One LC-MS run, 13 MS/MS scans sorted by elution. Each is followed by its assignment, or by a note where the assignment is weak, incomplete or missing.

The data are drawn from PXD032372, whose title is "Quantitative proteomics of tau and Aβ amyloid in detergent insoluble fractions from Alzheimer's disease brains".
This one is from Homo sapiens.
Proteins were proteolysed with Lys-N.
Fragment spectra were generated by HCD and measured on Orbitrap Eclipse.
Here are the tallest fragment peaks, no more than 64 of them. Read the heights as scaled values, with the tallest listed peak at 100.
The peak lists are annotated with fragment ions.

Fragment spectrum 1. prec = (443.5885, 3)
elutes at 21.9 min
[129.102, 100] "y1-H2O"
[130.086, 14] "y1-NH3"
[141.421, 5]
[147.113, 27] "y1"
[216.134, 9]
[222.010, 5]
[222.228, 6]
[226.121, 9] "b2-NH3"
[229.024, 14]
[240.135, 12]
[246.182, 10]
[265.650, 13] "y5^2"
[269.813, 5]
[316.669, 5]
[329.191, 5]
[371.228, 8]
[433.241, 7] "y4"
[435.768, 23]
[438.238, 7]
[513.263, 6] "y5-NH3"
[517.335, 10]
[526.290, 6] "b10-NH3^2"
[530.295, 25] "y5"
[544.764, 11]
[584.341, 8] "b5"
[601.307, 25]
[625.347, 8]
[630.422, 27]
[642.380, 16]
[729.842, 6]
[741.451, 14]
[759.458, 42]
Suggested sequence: KNILDSKPTANK
Confidence: good, 90%
Measured neutral mass: 1327.744 Da; Order not fixed by the main ion series: K1-D5, S6-K7, T9-N11

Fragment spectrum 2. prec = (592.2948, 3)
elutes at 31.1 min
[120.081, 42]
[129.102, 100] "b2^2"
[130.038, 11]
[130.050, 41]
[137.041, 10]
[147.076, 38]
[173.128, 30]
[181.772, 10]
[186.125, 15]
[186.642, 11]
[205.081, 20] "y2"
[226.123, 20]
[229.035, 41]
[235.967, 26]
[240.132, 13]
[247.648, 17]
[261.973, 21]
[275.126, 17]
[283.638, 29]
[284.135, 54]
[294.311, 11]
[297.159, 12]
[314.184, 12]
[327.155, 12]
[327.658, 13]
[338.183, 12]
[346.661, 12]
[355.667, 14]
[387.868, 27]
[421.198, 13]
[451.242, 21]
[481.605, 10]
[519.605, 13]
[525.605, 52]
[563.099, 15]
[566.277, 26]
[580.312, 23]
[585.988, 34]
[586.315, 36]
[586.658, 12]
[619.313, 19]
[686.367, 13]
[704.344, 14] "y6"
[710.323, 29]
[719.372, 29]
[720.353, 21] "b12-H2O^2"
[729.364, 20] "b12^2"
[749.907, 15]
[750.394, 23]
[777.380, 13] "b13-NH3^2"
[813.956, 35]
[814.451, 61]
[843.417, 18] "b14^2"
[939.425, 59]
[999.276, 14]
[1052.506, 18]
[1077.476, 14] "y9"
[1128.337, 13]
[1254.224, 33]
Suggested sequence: KKQAELDEEEKEIDA
Confidence: good, 90%
Measured neutral mass: 1773.863 Da; Order not fixed by the main ion series: Q3-L6, D7-E9, E10-E12

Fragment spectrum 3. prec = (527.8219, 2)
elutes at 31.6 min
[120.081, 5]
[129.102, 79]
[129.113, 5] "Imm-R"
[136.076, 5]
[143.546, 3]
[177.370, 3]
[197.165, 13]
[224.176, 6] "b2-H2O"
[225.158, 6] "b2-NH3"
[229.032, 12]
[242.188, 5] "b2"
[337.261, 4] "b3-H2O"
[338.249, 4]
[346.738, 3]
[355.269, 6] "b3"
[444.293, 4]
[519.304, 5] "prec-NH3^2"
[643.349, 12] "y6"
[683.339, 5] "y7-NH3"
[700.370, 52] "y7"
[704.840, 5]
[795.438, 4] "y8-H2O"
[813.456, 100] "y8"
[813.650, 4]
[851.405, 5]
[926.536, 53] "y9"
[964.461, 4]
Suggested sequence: KLLGPRGNSL
Confidence: good, 90%
Measured neutral mass: 1053.629 Da; Order not fixed by the main ion series: P5-L10

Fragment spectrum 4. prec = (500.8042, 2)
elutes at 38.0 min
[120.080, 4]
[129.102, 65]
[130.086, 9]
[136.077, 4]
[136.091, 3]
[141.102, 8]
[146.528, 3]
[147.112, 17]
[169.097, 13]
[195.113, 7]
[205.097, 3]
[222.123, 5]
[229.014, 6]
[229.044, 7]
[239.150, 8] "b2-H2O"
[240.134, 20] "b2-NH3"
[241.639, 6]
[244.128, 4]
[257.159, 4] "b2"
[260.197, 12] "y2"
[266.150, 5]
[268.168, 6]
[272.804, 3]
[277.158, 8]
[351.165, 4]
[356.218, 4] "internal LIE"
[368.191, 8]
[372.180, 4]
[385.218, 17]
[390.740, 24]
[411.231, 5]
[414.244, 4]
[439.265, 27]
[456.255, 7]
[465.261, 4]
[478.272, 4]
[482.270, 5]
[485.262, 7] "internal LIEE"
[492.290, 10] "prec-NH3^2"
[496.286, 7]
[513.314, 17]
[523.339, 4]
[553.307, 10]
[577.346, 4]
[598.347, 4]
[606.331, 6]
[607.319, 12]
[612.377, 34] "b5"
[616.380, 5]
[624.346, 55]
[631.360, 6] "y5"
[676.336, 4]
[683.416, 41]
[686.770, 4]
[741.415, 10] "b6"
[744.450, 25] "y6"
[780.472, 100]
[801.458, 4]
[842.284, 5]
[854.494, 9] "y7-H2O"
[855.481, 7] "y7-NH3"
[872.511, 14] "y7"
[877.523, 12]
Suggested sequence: KQLIEEKI
Confidence: tentative, 60%
Not ruled out: KQLELEIK [speculative, 25%]
Measured neutral mass: 999.594 Da
Probably co-isolated: KQQPAAPPAVVRAPA, 3+, precursor 500.96. Ions: b3 385.218, y4 414.244, b4 482.270, y5 513.314, b5 553.307, b6 624.346, y7 683.416, y8 780.472, y9 877.523

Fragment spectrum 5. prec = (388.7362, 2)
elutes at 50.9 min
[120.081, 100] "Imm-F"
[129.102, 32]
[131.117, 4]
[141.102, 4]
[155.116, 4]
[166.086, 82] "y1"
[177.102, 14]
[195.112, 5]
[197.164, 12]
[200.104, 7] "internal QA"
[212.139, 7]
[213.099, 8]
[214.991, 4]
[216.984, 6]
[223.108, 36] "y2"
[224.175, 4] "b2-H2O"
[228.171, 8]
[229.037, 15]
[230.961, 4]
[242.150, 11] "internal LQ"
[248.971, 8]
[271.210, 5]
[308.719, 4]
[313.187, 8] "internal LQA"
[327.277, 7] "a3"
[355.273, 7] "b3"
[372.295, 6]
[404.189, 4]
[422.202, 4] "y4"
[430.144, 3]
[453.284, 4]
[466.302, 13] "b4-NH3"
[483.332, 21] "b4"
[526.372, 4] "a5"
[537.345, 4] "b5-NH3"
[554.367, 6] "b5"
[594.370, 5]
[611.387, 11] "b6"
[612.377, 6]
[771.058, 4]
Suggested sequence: KILQAGF
Confidence: fair, 75%
Measured neutral mass: 775.458 Da

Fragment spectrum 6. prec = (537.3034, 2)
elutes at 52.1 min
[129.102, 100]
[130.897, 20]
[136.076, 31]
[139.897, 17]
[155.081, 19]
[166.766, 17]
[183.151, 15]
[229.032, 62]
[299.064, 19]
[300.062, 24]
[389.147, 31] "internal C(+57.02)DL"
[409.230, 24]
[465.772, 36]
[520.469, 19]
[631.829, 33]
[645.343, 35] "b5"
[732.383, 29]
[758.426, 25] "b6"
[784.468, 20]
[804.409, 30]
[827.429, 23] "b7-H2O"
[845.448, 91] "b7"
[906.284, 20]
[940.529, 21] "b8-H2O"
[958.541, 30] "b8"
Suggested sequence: KKC(+57.02)DLISIP
Confidence: good, 90%
Measured neutral mass: 1072.592 Da; Order not fixed by the main ion series: K1-L5

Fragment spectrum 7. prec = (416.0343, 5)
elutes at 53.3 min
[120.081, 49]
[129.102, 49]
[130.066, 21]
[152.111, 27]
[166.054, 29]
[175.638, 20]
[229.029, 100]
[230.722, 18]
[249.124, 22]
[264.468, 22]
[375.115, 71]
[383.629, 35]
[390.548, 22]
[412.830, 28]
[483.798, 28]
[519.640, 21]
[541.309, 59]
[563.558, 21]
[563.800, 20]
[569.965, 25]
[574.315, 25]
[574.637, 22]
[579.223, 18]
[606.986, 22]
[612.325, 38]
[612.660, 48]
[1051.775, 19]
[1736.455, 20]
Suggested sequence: unassigned
Measured neutral mass: 2075.135 Da

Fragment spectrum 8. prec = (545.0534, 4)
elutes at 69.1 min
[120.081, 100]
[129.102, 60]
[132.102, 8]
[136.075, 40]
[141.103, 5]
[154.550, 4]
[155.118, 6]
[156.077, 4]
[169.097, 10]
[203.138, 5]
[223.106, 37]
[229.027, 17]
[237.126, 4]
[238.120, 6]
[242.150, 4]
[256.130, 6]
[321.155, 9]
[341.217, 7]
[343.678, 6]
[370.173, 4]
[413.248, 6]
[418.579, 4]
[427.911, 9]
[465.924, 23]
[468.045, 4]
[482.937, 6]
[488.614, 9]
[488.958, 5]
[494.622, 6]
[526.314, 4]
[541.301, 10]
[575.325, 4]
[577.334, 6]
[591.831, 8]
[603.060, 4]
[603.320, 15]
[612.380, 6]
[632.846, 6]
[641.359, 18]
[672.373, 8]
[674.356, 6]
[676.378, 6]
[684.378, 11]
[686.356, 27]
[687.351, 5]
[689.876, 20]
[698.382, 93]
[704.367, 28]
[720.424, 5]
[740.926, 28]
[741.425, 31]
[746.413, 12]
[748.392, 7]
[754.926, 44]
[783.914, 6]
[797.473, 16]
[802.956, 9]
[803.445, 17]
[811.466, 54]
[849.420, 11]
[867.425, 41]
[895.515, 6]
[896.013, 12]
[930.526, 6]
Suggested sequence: not identified
Measured neutral mass: 2176.184 Da

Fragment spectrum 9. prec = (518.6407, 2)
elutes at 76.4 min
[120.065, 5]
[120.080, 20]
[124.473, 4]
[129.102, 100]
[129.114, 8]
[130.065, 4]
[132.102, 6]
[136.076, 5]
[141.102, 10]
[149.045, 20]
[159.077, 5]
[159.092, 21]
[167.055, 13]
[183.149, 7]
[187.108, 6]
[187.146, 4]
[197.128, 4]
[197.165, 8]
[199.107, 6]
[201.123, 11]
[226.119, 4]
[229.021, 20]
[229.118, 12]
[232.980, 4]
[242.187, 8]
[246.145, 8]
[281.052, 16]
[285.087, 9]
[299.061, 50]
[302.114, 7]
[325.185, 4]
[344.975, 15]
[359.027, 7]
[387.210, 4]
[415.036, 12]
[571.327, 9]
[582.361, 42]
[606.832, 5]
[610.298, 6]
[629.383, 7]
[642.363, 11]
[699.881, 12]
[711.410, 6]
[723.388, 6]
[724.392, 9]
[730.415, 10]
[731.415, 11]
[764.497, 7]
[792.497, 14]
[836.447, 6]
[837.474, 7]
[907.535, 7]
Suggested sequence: unknown
Measured neutral mass: 1035.267 Da

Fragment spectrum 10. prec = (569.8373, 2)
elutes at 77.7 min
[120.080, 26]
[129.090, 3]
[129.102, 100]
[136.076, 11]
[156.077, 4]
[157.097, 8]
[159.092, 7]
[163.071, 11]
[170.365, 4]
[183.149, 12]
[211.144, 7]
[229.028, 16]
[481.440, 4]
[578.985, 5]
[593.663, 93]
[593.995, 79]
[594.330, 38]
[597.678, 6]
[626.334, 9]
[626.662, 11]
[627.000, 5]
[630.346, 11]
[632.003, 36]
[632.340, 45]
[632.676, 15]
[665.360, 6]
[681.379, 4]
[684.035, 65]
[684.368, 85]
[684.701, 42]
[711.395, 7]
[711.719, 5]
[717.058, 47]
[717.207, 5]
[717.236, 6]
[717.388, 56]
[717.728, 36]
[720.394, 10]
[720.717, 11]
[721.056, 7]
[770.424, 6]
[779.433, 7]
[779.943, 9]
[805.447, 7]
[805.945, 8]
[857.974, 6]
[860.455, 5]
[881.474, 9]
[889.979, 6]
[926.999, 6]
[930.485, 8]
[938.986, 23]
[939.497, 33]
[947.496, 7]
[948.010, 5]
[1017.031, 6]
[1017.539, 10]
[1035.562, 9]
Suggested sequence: unidentified
Measured neutral mass: 1137.660 Da

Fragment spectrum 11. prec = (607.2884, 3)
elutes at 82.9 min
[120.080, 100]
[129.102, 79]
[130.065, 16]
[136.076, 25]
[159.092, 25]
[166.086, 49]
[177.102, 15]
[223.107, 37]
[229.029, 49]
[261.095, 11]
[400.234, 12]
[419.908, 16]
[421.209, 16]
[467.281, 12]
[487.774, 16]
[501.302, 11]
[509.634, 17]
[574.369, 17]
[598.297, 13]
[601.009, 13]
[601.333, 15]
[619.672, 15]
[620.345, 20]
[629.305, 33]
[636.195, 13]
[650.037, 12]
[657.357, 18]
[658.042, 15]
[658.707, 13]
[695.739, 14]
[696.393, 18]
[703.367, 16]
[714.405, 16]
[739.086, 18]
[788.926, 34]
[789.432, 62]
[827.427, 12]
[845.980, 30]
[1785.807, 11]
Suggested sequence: not identified
Measured neutral mass: 1818.843 Da

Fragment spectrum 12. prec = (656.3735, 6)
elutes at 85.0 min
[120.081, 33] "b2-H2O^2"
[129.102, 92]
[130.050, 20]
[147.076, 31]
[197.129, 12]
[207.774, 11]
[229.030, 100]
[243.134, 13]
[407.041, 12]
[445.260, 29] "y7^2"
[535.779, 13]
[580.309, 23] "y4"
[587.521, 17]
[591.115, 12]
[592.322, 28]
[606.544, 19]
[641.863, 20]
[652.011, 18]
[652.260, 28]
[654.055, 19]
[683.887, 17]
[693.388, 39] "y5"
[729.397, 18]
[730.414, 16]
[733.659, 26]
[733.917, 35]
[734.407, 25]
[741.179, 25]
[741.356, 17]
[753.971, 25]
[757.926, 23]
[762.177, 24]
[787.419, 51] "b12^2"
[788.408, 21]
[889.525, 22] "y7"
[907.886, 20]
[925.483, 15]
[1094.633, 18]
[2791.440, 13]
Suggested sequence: KQRRTFEQRVEDVRLIREQHPTKIPVIIERY
Confidence: tentative, 60%
Measured neutral mass: 3932.197 Da

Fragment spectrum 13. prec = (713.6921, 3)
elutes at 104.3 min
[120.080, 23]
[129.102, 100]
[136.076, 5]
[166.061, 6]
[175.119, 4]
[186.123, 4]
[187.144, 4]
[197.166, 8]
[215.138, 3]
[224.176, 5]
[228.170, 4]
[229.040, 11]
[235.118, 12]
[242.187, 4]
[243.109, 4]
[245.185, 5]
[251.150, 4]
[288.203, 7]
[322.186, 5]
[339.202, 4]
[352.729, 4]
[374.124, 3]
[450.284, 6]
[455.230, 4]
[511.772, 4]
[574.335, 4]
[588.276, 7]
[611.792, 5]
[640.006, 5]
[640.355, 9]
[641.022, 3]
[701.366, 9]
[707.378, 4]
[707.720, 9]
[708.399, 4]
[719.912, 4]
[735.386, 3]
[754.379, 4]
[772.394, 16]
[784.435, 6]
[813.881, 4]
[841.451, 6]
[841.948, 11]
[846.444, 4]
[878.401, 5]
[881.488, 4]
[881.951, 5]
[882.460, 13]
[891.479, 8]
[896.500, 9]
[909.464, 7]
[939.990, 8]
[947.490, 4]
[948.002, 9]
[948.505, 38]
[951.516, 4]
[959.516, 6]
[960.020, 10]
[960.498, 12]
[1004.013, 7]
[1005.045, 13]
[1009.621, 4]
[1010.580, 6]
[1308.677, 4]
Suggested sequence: unassigned
Measured neutral mass: 2138.054 Da